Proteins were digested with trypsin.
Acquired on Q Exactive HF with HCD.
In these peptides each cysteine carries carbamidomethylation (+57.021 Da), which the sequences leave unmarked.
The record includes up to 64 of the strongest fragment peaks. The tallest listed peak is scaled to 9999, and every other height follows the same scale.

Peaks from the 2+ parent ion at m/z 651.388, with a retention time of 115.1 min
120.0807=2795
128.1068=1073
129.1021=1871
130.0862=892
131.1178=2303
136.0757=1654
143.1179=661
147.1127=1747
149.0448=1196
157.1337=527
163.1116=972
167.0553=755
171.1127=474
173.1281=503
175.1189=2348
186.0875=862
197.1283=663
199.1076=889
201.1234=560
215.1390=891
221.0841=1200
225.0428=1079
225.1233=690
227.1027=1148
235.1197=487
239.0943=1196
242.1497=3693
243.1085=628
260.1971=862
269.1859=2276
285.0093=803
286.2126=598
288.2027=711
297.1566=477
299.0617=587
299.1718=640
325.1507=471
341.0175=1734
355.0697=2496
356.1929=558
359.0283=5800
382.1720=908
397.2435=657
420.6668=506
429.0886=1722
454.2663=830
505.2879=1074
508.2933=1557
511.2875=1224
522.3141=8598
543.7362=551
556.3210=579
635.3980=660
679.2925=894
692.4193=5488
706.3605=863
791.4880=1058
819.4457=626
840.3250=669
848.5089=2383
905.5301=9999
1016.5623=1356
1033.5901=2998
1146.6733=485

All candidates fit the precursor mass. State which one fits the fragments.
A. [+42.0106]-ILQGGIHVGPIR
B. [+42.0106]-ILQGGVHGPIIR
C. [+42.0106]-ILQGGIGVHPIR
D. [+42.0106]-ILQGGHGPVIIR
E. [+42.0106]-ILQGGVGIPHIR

E
Compare the matched b and y ions: 11 for A, 12 for B, 12 for C, 11 for D and 14 for E.

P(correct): 90%
Peak annotations: 175.1189 = y1, 288.2027 = y2, 522.3141 = y4, 635.3980 = y5, 692.4193 = y6, 791.4880 = y7, 848.5089 = y8, 905.5301 = y9, 1033.5901 = y10, 1146.6733 = y11, 269.1859 = b2, 397.2435 = b3, 454.2663 = b4, 511.2875 = b5, 505.2879 = y4-NH3, 1016.5623 = y10-NH3, 128.1068 = a1, 143.1179 = int. GI-CO, 171.1127 = int. GI, 186.0875 = int. QG, 235.1197 = int. PH, 242.1497 = int. LQ, 243.1085 = int. QGG, 299.1718 = int. LQG, 356.1929 = int. LQGG